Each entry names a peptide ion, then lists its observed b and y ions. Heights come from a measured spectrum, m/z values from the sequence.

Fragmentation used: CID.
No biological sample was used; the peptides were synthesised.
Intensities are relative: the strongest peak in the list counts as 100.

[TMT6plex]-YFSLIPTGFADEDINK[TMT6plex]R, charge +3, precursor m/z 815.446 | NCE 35
266.6920	2	y2++
380.2556	44	y4++
393.2336	13	b1
437.7690	11	y5++
502.2903	49	y6++
532.3768	5	y2
540.3019	13	b2
559.8038	8	y7++
595.3223	4	y8++
627.3340	17	b3
646.4198	5	y3
668.8566	6	y9++
697.3673	5	y10++
740.4180	43	b4
747.8911	8	y11++
759.5038	17	y4
796.4175	100	y12++
852.9595	11	y13++
853.5021	79	b5
874.5308	6	y5
909.5016	14	y14++
950.5549	2	b6
953.0176	46	y15++
1003.5734	7	y6
1026.5518	26	y16++
1051.6025	6	b7
1108.6240	21	b8
1118.6003	5	y7
1135.6091	20	b16++
1189.6375	5	y8
1255.6924	5	b9
1326.7295	2	b10
1336.7058	2	y9
1393.7273	2	y10
1441.7565	21	b11
1494.7750	2	y11
1570.7991	2	b12
1591.8278	18	y12
1685.8260	11	b13

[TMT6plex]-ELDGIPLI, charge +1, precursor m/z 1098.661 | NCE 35
359.2128	2	b1
472.2969	3	b2
587.3238	27	b3
644.3453	31	b4
757.4293	100	b5
854.4821	3	b6
967.5662	15	b7

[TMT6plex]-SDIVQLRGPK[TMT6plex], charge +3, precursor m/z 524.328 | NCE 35
237.1679	2	y2++
317.2022	1	b1
343.7292	1	y4++
376.2757	23	y1
400.2712	5	y5++
432.2292	40	b2
464.3005	4	y6++
473.3285	20	y2
513.8347	12	y7++
530.3500	18	y3
545.3132	19	b3
549.8271	5	b8++
570.3767	100	y8++
598.3535	7	b9++
627.8902	10	y9++
644.3817	22	b4
686.4510	2	y4
772.4402	17	b5
799.5352	1	y5
885.5243	6	b6

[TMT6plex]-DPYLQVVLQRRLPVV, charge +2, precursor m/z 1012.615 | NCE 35
840.5196	100	y14++
945.5243	1	b6
954.0751	2	b14++
980.6364	2	y8

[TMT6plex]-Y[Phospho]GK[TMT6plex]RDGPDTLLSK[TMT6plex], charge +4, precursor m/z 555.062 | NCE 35
288.6996	1	y3++
348.5316	5	b4+++
376.2757	8	y1
386.8739	19	b5+++
405.8811	4	b6+++
438.2320	2	b7+++
444.2433	6	b3++
463.3078	33	y2
473.1999	1	b1
476.5743	100	b8+++
501.8053	2	y7++
510.2569	5	b9+++
522.2938	3	b4++
547.9516	6	b10+++
576.3918	21	y3
579.8073	17	b5++
585.6462	34	b11+++
587.8295	1	y9++
614.6569	3	b12+++
665.8801	1	y10++
689.4759	4	y4
714.3578	2	b8++
790.5236	21	y5
821.4237	3	b10++
1059.6248	2	y8

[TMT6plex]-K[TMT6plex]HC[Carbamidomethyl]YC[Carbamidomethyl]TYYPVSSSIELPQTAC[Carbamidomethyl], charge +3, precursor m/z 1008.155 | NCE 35
351.1333	1	y3
576.2446	34	y5
587.4281	2	b1
604.3094	1	b5++
654.8333	1	b6++
689.3287	8	y6
736.3650	8	b7++
817.8966	18	b8++
818.3713	20	y7
866.4230	2	b9++
915.9572	12	b10++
931.4553	2	y8
959.4732	4	b11++
1046.5052	4	b13++
1047.5809	1	b4
1103.0472	9	b14++
1167.5686	66	b15++
1192.5514	2	y11
1224.1106	100	b16++
1272.6370	2	b17++
1336.6663	13	b18++
1387.1902	3	b19++
1388.6726	6	y13
1422.7087	6	b20++
1471.7227	1	b7
1634.7860	3	b8

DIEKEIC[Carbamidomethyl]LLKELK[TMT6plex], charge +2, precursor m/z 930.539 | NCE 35
376.2757	34	y1
444.7102	1	b7++
486.8364	1	y6++
501.2522	1	b8++
618.4024	100	y3
621.8417	17	b10++
623.3937	7	y8++
686.3630	1	b11++
742.9051	4	b12++
751.9625	39	y10++
816.4838	3	y11++
873.0258	2	y12++
888.4131	2	b7
1242.6763	54	b10
1245.7802	12	y8
1484.8029	7	b12
1502.9177	6	y10
1631.9603	6	y11

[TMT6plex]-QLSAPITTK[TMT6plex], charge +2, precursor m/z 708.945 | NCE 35
358.2288	35	b1
376.2757	19	y1
430.2762	1	y6++
471.3128	28	b2
473.7922	1	y7++
477.3234	19	y2
530.3342	4	y8++
558.3448	39	b3
578.3711	21	y3
629.3820	55	b4
691.4551	4	y4
726.4348	2	b5
788.5079	100	y5
839.5188	12	b6
859.5450	23	y6
940.5665	7	b7
946.5771	42	y7
1041.6141	7	b8
1059.6611	38	y8